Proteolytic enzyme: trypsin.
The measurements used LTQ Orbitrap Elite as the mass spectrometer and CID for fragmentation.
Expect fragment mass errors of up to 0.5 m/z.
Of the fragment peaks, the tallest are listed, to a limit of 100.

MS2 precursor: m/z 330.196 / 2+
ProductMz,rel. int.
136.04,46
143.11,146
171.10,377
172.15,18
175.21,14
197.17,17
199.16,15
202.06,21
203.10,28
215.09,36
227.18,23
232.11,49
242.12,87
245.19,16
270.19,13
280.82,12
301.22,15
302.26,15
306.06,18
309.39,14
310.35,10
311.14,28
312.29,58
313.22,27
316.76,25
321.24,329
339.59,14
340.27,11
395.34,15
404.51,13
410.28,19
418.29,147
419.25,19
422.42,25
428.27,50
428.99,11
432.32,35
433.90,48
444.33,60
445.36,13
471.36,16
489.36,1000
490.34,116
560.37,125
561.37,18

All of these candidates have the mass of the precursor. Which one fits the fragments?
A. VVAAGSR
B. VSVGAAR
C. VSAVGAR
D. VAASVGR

VAASVGR, option D. Matches (b and y ions) = 5 for A, 4 for B, 4 for C and 10 for D.

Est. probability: 95%
Interpreted peaks: 489.36 -> y5 | 171.10 -> b2 | 321.24 -> parent-H2O++ | 418.29 -> y4 | 143.11 -> a2 | 560.37 -> y6 | 490.34 -> y5 13C | 242.12 -> b3 | 428.27 -> b5 | 232.11 -> y2 | 215.09 -> y2-NH3 | 311.14 -> b4-H2O | 419.25 -> y4 13C | 561.37 -> y6 13C